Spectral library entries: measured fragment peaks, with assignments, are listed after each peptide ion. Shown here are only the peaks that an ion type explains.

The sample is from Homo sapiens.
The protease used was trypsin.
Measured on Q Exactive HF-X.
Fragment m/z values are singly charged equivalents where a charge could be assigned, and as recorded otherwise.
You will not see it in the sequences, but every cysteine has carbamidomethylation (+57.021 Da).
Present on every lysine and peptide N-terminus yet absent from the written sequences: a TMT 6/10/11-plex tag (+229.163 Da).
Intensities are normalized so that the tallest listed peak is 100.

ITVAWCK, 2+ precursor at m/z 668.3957
133.043/1 [immonium C(cam)] 159.092/5 [immonium W] 173.129/1 [internal-TV-CO] 201.124/3 [internal-TV] 230.171/100 [whole tag]
258.125/1 [internal-AW] 272.161/2 [internal-TVA] 315.260/25 [a1] 343.255/27 [b1] 376.277/20 [y1]
416.308/2 [a2] 426.293/4 [b2-H2O] 444.303/28 [b2] 515.377/6 [a3] 525.361/5 [b3-H2O]
536.308/23 [y2] 543.372/18 [b3] 586.414/2 [a4] 614.409/27 [b4] 722.388/17 [y3]
772.494/3 [a5] 793.426/19 [y4] 800.490/5 [b5] 892.494/8 [y5] 932.526/2 [a6]
960.521/2 [b6] 993.542/15 [y6] 1335.790/45 [prec]
Probability correct: 0.99

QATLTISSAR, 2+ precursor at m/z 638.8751
112.087/5 [immonium R-NH3] 158.093/7 [y1-NH3] 175.120/30 [y1] 230.171/53 [whole tag] 330.235/5 [a1]
333.190/3 [y3] 358.230/17 [b1] 530.315/7 [b3] 643.400/11 [b4] 726.436/3 [b5-H2O]
744.448/13 [b5] 747.442/3 [y7] 919.521/6 [y9] 1276.749/100 [prec]
Probability correct: 0.99

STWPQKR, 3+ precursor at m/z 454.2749
159.092/30 [immonium W] 175.120/52 [y1] 230.171/100 [whole tag] 317.203/4 [b1] 370.736/4 [y4-NH3++]
379.249/14 [y4++] 400.241/11 [b2-H2O] 418.250/21 [b2] 472.290/4 [y5++] 576.336/4 [a3]
740.465/7 [y4-NH3] 1360.814/90 [prec]
Probability correct: 0.95

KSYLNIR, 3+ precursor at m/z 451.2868
112.087/10 [immonium R-NH3] 136.076/25 [immonium Y] 158.093/20 [y1-NH3] 175.119/80 [y1] 230.171/95 [whole tag]
271.177/7 [y2-NH3] 288.204/5 [y2] 385.220/6 [y3-NH3] 402.248/5 [y3] 515.331/5 [y4]
559.435/14 [a1] 646.467/9 [a2] 674.461/15 [b2] 678.395/6 [y5] 765.428/11 [y6]
809.530/39 [a3] 837.526/56 [b3] 922.615/19 [a4] 950.610/35 [b4] 1036.659/15 [a5]
1064.652/61 [b5] 1351.849/100 [prec]
Probability correct: 0.99